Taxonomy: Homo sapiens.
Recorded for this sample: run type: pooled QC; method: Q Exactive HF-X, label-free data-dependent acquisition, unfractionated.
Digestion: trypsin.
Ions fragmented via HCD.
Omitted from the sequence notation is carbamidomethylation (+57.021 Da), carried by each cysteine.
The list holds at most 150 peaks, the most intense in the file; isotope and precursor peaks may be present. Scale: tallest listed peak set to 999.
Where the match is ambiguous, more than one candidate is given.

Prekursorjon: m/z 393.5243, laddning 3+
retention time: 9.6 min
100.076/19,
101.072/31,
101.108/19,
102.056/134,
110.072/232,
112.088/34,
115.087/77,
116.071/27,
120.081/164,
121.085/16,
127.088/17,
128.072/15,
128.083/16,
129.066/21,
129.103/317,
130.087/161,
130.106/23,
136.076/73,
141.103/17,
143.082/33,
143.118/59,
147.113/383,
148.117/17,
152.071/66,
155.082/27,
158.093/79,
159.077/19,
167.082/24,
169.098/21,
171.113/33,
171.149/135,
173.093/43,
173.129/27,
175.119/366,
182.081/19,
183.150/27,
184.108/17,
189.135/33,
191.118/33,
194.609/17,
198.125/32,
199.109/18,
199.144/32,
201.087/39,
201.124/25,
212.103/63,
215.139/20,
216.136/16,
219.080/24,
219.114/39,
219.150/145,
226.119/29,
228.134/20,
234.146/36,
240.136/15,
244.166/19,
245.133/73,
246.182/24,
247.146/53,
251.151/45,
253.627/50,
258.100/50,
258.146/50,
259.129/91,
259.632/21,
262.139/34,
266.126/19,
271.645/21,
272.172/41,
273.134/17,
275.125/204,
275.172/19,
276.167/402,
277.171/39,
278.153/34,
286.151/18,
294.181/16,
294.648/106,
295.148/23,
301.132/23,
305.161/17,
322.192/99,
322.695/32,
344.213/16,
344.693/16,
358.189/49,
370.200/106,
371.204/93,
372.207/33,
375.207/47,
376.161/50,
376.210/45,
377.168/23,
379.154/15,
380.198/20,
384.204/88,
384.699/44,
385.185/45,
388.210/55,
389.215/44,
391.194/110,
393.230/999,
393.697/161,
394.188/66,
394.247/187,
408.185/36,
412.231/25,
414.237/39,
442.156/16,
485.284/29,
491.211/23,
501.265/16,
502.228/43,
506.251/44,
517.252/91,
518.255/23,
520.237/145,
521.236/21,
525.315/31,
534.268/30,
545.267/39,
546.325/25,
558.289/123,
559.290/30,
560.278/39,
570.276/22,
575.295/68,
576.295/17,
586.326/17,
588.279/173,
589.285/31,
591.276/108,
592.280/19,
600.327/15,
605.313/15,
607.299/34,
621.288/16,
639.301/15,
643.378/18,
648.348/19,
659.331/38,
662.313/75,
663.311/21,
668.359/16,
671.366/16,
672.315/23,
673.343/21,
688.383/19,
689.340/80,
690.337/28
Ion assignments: 102.056 is E immonium | 110.072 is H immonium | 112.088 is R-NH3 immonium | 158.093 is y1-NH3 | 175.119 is y1 | 194.609 is b3²⁺ | 259.129 is b4²⁺ | 259.632 is b4²⁺ M+1 | 275.125 is b2 | 276.167 is y2 | 277.171 is y2 M+1 | 294.648 is b5²⁺ | 295.148 is b5²⁺ M+1 | 370.200 is b3-H2O | 388.210 is b3 | 391.194 is y3 | 502.228 is y4-H2O | 517.252 is b4 | 518.255 is b4 M+1 | 520.237 is y4 | 521.236 is y4 M+1 | 570.276 is b5-H2O | 591.276 is y5 | 592.280 is y5 M+1 | 659.331 is b6 | 662.313 is y6 | 663.311 is y6 M+1
Ranking:
- HHLEAAEDTR (almost certain, 99%)
Molecular formula: C48H75N17O18; Calculated monoisotopic mass: 1177.5476 Da; Mass error: +2.9 ppm; Explained intensity: 29%; Cleavages seen: 8 of 9; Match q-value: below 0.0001; Organism: Homo sapiens